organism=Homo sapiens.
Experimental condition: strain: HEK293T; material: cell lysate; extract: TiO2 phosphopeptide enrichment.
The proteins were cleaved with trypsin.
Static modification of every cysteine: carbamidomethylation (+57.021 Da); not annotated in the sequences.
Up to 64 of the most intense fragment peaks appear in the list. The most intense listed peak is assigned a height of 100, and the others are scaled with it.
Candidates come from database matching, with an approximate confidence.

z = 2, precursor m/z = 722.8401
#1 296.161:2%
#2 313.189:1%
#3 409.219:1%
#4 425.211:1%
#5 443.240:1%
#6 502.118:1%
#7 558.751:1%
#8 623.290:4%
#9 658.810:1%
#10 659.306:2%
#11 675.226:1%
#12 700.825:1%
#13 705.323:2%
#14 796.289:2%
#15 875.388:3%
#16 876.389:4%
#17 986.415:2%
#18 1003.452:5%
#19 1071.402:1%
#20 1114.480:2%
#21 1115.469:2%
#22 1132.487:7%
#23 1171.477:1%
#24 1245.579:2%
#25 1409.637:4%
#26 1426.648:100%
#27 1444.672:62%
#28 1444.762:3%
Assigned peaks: 875.388 -> y6 | 1003.452 -> y7 | 1132.487 -> y8 | 1245.579 -> y9 | 623.290 -> y9++ | 658.810 -> y10++ | 313.189 -> b3 | 1071.402 -> b8 | 986.415 -> y7-NH3 | 1114.480 -> y8-H2O | 1115.469 -> y8-NH3 | 296.161 -> b3-NH3 | 425.211 -> b4-NH3 | 796.289 -> b6-NH3 | 1444.672 -> precursor | 876.389 -> y6 13C
Rank 1: QALEQY[+79.9663]EEVKK
How sure: 99%
Mods: phosphorylation on Y6; Protein match: Switch-associated protein 70 (SWAP70, Q9UH65); Protein positions: 512-522; Observed mass: 1443.666 Da; Residues whose order the peaks leave open: Y6-E8, V9-K11